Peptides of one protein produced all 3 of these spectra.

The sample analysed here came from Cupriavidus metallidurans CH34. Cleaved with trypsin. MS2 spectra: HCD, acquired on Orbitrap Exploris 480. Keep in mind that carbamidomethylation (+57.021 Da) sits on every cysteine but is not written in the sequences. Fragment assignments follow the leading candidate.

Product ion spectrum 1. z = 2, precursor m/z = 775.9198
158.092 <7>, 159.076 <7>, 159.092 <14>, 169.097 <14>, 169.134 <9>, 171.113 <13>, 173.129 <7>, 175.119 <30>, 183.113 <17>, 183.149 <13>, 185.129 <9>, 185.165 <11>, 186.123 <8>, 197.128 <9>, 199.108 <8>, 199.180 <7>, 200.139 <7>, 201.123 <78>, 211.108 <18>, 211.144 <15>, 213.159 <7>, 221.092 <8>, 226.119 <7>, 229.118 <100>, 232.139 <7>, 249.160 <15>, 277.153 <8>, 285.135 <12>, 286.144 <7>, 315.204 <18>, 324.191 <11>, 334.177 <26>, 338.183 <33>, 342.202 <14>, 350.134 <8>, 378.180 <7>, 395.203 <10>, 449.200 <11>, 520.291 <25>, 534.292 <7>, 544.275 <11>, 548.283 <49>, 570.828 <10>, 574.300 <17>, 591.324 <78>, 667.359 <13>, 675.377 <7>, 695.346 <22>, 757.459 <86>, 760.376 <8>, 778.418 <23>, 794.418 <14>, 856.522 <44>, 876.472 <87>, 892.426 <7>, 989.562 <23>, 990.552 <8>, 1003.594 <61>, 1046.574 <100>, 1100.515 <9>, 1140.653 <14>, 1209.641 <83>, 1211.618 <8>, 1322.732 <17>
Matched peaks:
y1 175.119
y2 232.139
y3 395.203
y5 591.324
y7 876.472
y8 989.562
y9 1046.574
y10 1209.641
y11 1322.732
b2 229.118
b3 342.202
b6 675.377
y1-NH3 158.092
y3-NH3 378.180
y5-NH3 574.300
y6-NH3 760.376
b2-H2O 211.108
b3-H2O 324.191
b5-H2O 544.275
a2 201.123
int(PV-CO) 169.134
int(GI) 171.113
int(VI-CO) 185.165
int(PV) 197.128
int(VI) 213.159
int(YG) 221.092
int(IY-CO) 249.160
int(IY) 277.153
int(IYG) 334.177
Imm-W 159.092
Hits:
* EVIYGIVWPVYGR (secure)

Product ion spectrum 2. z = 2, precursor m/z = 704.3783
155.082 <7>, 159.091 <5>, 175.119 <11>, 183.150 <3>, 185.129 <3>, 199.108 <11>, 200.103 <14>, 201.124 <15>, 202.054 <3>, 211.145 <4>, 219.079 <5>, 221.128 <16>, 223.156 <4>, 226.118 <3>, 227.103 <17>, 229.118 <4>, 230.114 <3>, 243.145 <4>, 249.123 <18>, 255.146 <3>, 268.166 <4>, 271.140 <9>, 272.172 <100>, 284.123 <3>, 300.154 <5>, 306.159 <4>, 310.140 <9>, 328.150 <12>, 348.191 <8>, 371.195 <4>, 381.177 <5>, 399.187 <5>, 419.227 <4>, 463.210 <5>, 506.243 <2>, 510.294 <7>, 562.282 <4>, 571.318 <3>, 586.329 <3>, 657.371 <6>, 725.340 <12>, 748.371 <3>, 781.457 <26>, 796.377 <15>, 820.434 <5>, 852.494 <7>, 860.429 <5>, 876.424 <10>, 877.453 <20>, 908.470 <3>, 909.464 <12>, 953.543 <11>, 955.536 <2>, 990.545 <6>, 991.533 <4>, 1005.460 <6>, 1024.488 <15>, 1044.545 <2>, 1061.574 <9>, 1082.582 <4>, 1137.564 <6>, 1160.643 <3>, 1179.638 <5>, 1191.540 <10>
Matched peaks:
y1 175.119
y2 272.172
y5 571.318
y7 781.457
y8 852.494
y9 953.543
y10 1082.582
y11 1179.638
b2 229.118
y2-NH3 255.146
a2 201.124
int(ADP) 284.123
int(LAD) 300.154
int(PET-H2O) 310.140
int(PET) 328.150
int(PETA) 399.187
int(PILAD) 510.294
Hits:
* DLPETAPILADPR (secure)
Further peaks fit a co-eluting peptide: AM[Oxidation]WEQELAEMR/2 at m/z 705.31, with b2 219.079, y2 306.159, y4 506.243, y6 748.371, y7 876.424, y9 1191.540

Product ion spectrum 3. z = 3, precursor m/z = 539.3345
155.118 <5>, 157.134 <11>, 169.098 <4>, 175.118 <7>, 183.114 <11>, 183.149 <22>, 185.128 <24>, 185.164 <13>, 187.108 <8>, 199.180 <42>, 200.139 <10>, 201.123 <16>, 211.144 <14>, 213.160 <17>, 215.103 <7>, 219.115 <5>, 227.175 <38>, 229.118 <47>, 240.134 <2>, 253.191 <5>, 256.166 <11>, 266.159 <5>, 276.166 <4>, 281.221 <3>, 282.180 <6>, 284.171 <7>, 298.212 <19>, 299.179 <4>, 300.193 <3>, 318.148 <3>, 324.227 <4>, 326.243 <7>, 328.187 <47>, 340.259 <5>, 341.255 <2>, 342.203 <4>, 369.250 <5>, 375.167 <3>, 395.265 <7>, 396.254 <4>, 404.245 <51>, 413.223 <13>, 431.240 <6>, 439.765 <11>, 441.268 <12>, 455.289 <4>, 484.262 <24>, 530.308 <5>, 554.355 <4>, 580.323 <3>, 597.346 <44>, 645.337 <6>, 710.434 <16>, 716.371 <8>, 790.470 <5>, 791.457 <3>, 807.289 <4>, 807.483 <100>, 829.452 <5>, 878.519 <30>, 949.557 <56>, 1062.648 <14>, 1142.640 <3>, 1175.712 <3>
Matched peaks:
y1 175.118
y2 276.166
y3 413.223
y4 484.262
y5 597.346
y5^2 299.179
y6 710.434
y7 807.483
y7^2 404.245
y8 878.519
y8^2 439.765
y9 949.557
y10 1062.648
b2 229.118
b3 328.187
b4 441.268
b5 554.355
y5-NH3 580.323
a2 201.123
a3 300.193
int(IA-CO) 157.134
int(AP) 169.098
int(PI-CO) 183.149
int(IA) 185.128
int(VL-CO) 185.164
int(DV-CO) 187.108
int(LL-CO) 199.180
int(PI) 211.144
int(VL) 213.160
int(DV) 215.103
int(LL) 227.175
int(AAP) 240.134
int(IAA) 256.166
int(API) 282.180
int(LIA) 298.212
int(PIL) 324.227
int(VLL) 326.243
int(LLI) 340.259
int(LIAA) 369.250
int(APIL) 395.265
Hits:
* LDVLLIAAPILAHTR (secure)
Further peaks fit a co-eluting peptide: NLM[Oxidation]VAEILADVFHK/3 at m/z 539.29, with y2 284.171, b3 375.167, y3 431.240, y4 530.308, y5 645.337, y6 716.371, y7 829.452

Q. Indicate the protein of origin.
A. DUF2863 family protein (Rmet_2494, Q1LKF5).

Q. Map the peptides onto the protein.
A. LDVLLIAAPILAHTR (96-110), DLPETAPILADPR (183-195), EVIYGIVWPVYGR (315-327).

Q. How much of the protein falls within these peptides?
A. Coverage 10% (41/400 residues).